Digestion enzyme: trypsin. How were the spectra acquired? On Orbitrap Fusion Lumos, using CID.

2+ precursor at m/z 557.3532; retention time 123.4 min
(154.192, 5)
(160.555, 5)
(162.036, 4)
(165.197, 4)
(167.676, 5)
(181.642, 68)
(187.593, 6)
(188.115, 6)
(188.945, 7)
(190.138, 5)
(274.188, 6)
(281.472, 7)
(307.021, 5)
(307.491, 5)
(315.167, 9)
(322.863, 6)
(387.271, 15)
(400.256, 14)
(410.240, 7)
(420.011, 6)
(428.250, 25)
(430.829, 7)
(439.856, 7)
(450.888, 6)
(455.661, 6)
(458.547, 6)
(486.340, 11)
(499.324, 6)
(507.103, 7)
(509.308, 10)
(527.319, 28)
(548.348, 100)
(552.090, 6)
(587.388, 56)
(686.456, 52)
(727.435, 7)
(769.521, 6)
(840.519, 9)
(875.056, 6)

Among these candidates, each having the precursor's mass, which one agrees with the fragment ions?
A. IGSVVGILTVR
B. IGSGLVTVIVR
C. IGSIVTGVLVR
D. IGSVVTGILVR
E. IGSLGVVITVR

Option: B; peptide: IGSGLVTVIVR. Matches (b and y ions) = 2 for A, 10 for B, 5 for C, 4 for D and 6 for E.

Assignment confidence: near certain, 99%
Fragment annotation: 274.19 = y2 +VR | 387.27 = y3 +I | 486.34 = y4 +V | 587.39 = y5 +T | 686.46 = y6 +V | 315.17 = b4 | 428.25 = b5 +L | 527.32 = b6 +V | 727.44 = b8 +TV | 840.52 = b9 +I | 410.24 = b5-18 | 509.31 = b6-18 | 400.26 = a5 | 499.32 = a6 | 548.35 = precursor-18^2